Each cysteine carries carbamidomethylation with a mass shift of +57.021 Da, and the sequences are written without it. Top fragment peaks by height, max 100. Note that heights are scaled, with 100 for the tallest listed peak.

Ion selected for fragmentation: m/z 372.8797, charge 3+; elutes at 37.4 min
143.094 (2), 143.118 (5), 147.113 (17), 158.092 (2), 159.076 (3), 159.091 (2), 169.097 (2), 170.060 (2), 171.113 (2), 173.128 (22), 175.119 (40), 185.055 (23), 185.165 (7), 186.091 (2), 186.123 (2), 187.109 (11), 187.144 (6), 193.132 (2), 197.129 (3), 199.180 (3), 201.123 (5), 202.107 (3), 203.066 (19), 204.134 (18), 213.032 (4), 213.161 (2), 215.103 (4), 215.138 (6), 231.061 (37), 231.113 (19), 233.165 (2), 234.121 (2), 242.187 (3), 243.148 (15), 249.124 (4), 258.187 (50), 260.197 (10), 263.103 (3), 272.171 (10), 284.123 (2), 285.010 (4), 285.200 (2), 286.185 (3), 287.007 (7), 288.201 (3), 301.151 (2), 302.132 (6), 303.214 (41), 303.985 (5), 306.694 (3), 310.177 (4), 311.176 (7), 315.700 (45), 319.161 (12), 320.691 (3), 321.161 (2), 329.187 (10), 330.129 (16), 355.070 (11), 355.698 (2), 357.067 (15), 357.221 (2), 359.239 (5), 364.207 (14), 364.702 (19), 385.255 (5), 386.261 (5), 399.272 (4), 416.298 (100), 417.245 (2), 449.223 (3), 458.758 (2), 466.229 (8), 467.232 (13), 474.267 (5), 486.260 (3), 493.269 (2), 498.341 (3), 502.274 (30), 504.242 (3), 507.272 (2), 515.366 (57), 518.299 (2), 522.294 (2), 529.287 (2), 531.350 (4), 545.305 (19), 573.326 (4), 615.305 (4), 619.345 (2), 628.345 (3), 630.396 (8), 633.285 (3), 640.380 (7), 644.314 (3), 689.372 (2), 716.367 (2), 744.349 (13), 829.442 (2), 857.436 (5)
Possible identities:
* LSRLEEELK (0.90)
Chemical formula: C48H85N13O17
Calculated monoisotopic mass: 1115.6186 Da
Bonds covered: 6 of 8
Protein match: Early endosome antigen 1 (EEA1, A0AAA9T7M1)
Location: 517-525
Protein's organism: Bos taurus
Residues whose order the peaks leave open: L4-E6
Marked peaks:
147.113,y(1)
173.128,a(2)
201.123,b(2)
242.187,y(2)-H2O
260.197,y(2)
355.698,b(6)-H2O++
357.221,b(3)
364.702,b(6)++
458.758,y(7)++
493.269,y(8)-H2O++
502.274,y(8)++
829.442,a(7)
857.436,b(7)

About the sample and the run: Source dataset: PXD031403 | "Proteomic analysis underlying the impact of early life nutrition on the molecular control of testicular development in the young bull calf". The sample under study is from Bos taurus. Sample conditions: material: testes parenchyma. Protein cleavage by trypsin. Fragmentation by HCD; spectra measured on Q Exactive.